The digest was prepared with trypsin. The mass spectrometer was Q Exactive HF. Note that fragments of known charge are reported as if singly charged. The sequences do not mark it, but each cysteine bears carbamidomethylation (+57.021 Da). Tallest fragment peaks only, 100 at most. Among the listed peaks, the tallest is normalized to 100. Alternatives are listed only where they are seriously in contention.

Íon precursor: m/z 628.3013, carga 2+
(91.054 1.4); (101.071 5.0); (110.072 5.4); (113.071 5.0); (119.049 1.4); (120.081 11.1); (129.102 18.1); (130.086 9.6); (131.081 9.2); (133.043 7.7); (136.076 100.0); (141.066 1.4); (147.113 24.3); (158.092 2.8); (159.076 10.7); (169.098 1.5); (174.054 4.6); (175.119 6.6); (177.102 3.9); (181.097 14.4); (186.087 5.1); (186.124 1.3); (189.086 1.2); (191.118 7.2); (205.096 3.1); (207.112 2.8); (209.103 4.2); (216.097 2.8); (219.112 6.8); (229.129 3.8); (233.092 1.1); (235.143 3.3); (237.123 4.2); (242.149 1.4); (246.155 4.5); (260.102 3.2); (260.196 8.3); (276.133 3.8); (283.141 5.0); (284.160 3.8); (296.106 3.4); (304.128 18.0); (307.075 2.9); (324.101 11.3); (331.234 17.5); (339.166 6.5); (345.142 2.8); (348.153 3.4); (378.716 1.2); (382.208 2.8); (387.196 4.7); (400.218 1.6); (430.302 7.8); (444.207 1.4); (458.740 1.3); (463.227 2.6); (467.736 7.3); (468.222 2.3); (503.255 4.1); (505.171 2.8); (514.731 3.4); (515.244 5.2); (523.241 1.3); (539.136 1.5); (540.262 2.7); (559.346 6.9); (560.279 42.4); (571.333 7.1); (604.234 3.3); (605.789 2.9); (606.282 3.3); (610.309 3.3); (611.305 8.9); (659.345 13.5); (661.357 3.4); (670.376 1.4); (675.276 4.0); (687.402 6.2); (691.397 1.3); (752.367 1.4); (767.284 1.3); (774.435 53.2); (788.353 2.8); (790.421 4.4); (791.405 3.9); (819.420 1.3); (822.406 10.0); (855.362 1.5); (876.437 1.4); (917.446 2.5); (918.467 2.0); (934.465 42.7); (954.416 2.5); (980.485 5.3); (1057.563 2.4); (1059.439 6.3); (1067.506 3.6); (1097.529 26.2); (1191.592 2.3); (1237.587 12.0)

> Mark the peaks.
147.11: y1, 260.20: y2, 331.23: y3, 430.30: y4, 559.35: y5, 687.40: y6, 774.44: y7, 934.47: y8, 467.74: y8^2+, 1097.53: y9, 159.08: b2, 129.10: y1-H2O, 130.09: y1-NH3, 670.38: y6-NH3, 378.72: y7-H2O^2+, 917.45: y8-NH3, 540.26: y9-H2O^2+, 141.07: b2-H2O, 304.13: b3-H2O, 131.08: a2, 216.10: internal SQ, 296.11: internal YC-CO, 324.10: internal YC, 345.14: internal SQE, 444.21: internal SQEV, 505.17: internal CSQE, 101.07: imm. Q, 133.04: imm. C(cam), 136.08: imm. Y

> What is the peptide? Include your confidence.
GTYCSQEVAIK
Match probability: 99%